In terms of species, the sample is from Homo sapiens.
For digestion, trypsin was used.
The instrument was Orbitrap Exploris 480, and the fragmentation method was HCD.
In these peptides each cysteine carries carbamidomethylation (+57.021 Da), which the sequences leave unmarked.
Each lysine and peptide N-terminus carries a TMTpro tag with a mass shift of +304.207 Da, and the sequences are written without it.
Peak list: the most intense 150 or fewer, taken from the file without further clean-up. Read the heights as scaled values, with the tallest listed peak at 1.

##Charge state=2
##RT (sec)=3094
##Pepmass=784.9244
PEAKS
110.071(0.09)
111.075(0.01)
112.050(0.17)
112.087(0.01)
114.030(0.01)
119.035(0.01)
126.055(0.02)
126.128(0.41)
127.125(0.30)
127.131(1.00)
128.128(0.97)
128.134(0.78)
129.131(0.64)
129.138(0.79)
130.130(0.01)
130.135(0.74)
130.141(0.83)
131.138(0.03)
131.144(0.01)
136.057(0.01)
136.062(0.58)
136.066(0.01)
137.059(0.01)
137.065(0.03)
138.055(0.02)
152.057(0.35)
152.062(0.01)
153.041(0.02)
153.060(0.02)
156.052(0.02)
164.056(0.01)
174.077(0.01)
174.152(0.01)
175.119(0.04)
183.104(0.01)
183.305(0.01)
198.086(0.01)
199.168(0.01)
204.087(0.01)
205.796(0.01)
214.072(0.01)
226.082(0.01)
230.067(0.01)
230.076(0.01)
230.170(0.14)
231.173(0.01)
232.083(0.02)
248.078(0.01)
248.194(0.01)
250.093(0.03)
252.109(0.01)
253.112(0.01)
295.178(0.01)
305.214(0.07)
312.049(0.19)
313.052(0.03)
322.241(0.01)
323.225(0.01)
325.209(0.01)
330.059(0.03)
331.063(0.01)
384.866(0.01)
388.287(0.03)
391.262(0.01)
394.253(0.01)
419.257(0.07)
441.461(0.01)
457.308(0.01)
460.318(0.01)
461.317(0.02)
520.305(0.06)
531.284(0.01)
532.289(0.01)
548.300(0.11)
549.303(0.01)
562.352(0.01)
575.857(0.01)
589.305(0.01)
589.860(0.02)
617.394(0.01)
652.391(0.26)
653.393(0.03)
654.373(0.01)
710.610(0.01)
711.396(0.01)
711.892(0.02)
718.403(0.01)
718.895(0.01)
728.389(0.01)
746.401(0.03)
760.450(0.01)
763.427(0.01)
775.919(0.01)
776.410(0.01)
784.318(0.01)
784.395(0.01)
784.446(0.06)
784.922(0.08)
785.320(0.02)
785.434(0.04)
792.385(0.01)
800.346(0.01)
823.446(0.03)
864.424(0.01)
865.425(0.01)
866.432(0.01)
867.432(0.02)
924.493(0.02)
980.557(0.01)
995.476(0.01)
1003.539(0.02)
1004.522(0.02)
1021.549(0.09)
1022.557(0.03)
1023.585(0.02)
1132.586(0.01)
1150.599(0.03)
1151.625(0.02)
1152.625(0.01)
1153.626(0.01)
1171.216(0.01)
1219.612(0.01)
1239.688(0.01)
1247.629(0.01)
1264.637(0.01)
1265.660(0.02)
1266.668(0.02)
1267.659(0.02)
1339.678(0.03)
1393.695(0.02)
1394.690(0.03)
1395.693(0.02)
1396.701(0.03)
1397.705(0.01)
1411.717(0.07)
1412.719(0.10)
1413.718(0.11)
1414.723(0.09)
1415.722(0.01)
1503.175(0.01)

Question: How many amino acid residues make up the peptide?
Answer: Its length is 8 residues.

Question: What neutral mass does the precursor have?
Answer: A neutral mass of 1567.834 Da follows from (m/z − 1.00728) × 2.

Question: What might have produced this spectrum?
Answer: NEPTKENE, probability 0.99

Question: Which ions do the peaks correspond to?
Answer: tag reporter = 126.128; tag reporter = 127.125; tag reporter = 127.131; tag reporter = 128.128; tag reporter = 128.134; tag reporter = 129.131; tag reporter = 129.138; tag reporter = 130.130; tag reporter = 130.135; tag reporter = 130.141; tag reporter = 131.138; tag reporter = 131.144; intact tag = 305.214; a1 = 391.262; b1 = 419.257; a2 = 520.305; b2 = 548.300; b2 M+1 = 549.303; b5(2+) = 589.860; b6(2+) = 654.373; b7(2+) = 711.396; b7(2+) M+1 = 711.892; a4 = 718.403; b4-H2O = 728.389; b4 = 746.401; precursor-H2O(2+) = 775.919; precursor-NH3(2+) = 776.410; precursor(2+) = 784.922; y4 = 823.446; y5 = 924.493; y6-H2O = 1003.539; y6-NH3 = 1004.522; y6 = 1021.549; y6 M+1 = 1022.557; y7-H2O = 1132.586; y7 = 1150.599

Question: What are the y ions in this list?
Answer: y4, y5, y6 and y7.

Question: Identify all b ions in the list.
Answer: b1, b2, b4, b5, b6 and b7.

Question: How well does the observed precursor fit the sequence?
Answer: Calculation gives m/z 784.9242, hence an error of +0.2 ppm.

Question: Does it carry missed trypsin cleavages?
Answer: 1 found, after K5.